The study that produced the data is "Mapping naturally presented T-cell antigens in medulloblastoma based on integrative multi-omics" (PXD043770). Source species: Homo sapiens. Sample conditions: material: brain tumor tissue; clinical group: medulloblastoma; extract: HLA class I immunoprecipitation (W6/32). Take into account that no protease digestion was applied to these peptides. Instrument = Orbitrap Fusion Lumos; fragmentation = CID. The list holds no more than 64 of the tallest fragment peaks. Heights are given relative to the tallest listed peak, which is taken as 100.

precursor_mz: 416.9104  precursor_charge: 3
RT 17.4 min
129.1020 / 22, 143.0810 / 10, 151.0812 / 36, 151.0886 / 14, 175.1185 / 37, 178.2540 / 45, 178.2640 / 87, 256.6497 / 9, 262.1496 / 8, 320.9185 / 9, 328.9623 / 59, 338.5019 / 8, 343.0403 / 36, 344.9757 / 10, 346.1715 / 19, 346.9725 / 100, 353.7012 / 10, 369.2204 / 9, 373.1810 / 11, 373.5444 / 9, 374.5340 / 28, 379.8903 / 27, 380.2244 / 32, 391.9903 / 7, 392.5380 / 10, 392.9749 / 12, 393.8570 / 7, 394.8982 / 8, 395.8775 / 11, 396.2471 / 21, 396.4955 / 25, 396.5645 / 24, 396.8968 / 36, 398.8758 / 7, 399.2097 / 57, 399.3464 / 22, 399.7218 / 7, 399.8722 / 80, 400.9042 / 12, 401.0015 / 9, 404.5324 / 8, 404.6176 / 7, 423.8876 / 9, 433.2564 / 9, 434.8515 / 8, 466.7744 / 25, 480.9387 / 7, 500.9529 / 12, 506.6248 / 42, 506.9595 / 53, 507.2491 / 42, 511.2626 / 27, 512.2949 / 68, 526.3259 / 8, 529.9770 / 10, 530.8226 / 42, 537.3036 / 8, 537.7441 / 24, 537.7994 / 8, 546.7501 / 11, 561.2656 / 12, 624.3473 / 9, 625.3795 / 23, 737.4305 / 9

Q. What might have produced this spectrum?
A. {"STKGHLLIHSR": "almost certain, 99%"}

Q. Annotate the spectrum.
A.
175.12 → y1
256.65 → y4²⁺
262.15 → y2
369.22 → b7²⁺
399.21 → y3
466.77 → y8²⁺
511.26 → b5
512.29 → y4
530.82 → y9²⁺
624.35 → b6
625.38 → y5
737.43 → b7